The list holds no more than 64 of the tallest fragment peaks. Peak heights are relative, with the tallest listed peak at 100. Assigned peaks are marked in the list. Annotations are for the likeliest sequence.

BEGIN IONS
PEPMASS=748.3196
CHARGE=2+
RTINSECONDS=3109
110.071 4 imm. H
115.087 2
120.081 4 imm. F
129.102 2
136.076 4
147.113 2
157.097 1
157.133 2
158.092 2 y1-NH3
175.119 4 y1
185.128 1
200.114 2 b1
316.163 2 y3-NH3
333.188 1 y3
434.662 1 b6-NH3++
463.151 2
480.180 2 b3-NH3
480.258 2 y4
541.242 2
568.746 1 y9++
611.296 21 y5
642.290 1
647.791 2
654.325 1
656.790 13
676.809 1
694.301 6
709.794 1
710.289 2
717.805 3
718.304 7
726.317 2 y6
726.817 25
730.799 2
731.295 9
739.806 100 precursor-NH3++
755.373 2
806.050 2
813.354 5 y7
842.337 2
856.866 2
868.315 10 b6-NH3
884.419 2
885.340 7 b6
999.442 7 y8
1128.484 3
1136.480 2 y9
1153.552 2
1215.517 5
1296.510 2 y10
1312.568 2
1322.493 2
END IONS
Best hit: (+43.01)-RC(+57.02)HWSDMFTGR 0.99
PTMs: carbamylation on the N-terminus and carbamidomethylation on C2
Theoretical neutral mass: 1494.6245 Da
Explained intensity: 61%
Cleavages seen: 9 of 10
Protein match: Ran GTPase-activating protein 1 (RANGAP1, P46060)
Position in protein: 81-91
Species: Homo sapiens
Order taken from the database: T9-G10

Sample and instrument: Sample source (organism): Homo sapiens. Sample conditions: strain: U2OS; treatment: hydroxyurea; time: 24 h; extract: His10-SUMO-2 conjugate purification (denaturing). Proteins were proteolysed with trypsin. Precursors were fragmented using HCD.